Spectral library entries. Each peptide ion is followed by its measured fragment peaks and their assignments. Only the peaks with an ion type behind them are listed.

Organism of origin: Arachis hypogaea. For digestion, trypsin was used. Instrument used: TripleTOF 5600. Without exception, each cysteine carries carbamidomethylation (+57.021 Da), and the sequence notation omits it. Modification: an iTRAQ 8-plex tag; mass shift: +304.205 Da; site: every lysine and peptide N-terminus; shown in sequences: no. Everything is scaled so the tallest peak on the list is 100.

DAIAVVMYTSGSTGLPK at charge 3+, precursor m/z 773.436
104.05  6 imm M, 136.08  37 imm Y,
265.12  6 internal-YT, 420.24  26 b1,
451.32  29 y1, 463.29  6 a2,
491.29  23 b2, 530.36  6 y2-H2O,
548.37  100 y2, 576.38  9 a3,
604.35  10 b3, 675.40  71 b4,
718.48  15 y4, 873.54  43 b6,
963.57  7 y7, 1004.58  19 b7,
1050.63  6 y8
Match probability: 0.99